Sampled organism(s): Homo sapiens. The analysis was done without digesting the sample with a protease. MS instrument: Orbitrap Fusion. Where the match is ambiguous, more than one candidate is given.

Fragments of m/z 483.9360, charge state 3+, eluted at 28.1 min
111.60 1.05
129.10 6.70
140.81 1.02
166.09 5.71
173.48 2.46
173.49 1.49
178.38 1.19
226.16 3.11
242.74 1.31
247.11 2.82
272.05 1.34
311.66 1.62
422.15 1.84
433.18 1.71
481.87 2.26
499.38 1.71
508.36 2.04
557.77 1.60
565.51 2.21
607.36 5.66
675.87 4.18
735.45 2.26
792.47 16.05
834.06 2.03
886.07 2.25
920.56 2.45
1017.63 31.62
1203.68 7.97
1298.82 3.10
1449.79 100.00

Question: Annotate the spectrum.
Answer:
m/z 1449.79: precursor
m/z 1017.63: y9
m/z 792.47: y7
m/z 1203.68: y11
m/z 607.36: y5
m/z 675.87: y12++
m/z 247.11: b2
m/z 920.56: y8
m/z 735.45: y6
m/z 433.18: b4

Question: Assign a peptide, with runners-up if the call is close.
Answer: VM[Oxidation]ADPKGKAYRVV 0.99